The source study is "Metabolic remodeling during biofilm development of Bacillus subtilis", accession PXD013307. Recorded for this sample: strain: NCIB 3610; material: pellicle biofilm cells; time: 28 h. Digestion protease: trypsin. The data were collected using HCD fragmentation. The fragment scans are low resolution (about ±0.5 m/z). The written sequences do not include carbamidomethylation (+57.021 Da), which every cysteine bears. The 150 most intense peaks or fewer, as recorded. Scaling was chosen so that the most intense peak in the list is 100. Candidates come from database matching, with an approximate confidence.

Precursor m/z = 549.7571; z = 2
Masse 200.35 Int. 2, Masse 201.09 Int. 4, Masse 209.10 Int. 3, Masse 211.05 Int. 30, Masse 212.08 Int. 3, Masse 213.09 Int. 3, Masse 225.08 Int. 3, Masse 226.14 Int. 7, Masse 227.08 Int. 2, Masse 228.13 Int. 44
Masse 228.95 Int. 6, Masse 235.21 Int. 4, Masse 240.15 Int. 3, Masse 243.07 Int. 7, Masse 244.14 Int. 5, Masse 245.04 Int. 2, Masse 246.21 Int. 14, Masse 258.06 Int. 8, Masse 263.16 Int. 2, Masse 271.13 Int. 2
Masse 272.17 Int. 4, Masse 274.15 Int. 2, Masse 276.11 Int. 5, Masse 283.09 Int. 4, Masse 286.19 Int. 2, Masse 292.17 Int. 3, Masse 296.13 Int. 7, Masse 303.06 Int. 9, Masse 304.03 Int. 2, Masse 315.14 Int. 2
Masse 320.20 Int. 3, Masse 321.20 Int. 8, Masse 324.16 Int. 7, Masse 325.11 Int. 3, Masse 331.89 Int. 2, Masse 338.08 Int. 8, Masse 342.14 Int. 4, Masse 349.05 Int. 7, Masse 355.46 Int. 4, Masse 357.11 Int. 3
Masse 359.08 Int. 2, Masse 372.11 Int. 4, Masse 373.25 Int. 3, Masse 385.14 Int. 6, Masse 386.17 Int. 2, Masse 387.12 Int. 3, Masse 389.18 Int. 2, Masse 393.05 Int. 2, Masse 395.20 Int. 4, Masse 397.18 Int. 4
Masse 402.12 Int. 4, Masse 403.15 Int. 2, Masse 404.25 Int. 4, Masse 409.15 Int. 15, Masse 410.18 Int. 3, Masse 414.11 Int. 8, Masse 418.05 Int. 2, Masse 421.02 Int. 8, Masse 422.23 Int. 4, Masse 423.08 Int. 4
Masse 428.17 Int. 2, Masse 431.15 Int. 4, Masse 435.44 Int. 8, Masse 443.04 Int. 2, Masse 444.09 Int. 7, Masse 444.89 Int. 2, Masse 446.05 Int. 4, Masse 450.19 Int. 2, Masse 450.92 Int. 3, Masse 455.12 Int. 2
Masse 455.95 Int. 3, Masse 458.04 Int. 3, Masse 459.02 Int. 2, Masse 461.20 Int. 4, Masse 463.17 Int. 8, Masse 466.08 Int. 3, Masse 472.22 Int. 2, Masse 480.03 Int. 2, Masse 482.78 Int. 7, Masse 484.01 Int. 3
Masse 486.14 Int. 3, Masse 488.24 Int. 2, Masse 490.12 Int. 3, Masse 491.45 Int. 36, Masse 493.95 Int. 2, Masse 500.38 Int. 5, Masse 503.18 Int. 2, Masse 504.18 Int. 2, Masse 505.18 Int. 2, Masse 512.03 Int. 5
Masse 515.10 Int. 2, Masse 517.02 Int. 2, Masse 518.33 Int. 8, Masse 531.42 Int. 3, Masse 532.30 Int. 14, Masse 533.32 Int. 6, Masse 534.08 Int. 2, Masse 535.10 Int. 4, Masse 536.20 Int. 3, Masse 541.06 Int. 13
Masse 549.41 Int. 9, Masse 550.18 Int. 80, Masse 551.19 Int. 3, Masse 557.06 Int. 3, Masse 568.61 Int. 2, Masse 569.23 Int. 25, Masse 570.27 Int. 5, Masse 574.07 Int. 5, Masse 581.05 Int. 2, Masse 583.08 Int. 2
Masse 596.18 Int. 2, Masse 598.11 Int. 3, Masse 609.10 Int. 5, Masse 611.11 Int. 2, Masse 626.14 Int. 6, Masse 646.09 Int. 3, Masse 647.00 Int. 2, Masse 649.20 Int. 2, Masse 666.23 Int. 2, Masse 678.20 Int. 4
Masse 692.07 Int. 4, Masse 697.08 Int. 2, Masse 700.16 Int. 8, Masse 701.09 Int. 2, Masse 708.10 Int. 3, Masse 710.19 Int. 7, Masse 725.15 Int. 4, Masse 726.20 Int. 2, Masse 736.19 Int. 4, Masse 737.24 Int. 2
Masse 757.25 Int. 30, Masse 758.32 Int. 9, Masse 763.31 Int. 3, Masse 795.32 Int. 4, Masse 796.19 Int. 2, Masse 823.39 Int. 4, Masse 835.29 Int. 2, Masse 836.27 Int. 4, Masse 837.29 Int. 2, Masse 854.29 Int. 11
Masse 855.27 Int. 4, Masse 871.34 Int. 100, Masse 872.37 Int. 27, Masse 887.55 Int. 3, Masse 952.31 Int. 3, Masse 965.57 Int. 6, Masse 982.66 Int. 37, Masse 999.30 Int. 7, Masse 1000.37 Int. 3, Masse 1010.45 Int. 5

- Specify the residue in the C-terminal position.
  The residue is lysine (K).

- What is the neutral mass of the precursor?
  1097.500 Da, where the mass equals 2 times (m/z − 1.00728).

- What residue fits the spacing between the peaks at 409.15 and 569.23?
  Gap: 160.08 | Match: cysteine (C) with carbamidomethylation | Residue mass: 160.03

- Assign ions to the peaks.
    246.21 y2 +VK
  409.15 y3 +Y
  569.23 y4 +C
  757.25 y6 +GM
  871.34 y7 +N
  228.13 b2 +VQ
  342.14 b3 +N
  854.29 y7-17
  211.05 b2-17
  324.16 b3-18
  835.29 b7-18
  836.27 b7-17
  410.18 y3 iso1
  570.27 y4 iso1
  758.32 y6 iso1
  837.29 b7-17 iso1
  855.27 y7-17 iso1
  872.37 y7 iso1

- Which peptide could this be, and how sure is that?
  VQNGMCYVK
How sure: 99%
Runners-up: none

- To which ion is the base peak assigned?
  What appears at m/z 871.34 is y7, namely the last 7 residues (NGMCYVK), charge 1+.

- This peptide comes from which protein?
  Transcriptional regulator (zpcD, S5DW39), residues 73 to 81.